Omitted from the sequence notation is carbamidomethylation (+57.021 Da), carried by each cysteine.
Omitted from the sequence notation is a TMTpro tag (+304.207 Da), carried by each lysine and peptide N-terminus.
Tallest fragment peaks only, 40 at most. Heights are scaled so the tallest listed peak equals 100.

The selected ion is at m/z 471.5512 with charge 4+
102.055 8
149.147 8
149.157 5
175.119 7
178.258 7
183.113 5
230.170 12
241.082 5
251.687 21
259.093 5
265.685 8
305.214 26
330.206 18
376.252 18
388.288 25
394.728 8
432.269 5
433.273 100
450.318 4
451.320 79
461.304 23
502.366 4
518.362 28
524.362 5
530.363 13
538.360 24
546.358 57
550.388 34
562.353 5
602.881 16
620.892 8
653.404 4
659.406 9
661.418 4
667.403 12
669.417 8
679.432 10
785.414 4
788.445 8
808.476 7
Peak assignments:
- 102.055: immonium E
- 241.082: int(EE-H2O)
- 259.093: int(EE)
- 305.214: whole tag
- 376.252: b1
- 433.273: b2
- 451.320: y1
- 502.366: int(PK-CO)
- 518.362: a3
- 530.363: int(PK)
- 538.360: b5++
- 546.358: b3
- 550.388: y2
- 562.353: int(KE)
- 602.881: b6++
- 620.892: y5++
- 659.406: int(PKE)
- 661.418: y3-H2O
- 667.403: b7++
- 669.417: y6++
- 679.432: y3
- 788.445: int(PKEE)
- 808.476: y4
Leading candidate: AGIPKEEVK (secure, 99%)
PTMs: only the fixed ones
Formula: C67[13C]21H150N14[15N]6O23
Calculated monoisotopic mass: 1882.1709 Da
Precursor error: +2.5 ppm
Matched intensity: 74%
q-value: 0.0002
Protein match: Acetyl-CoA acetyltransferase, mitochondrial (Acat1, Q8QZT1)
Residues: 76-84
Observed mass: 1882.176 Da

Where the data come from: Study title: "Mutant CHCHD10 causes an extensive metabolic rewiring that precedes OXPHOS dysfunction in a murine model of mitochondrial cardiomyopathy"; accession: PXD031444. The sample analysed here came from Mus musculus. Protease for the digest: trypsin. Acquisition: HCD on Orbitrap Fusion Lumos.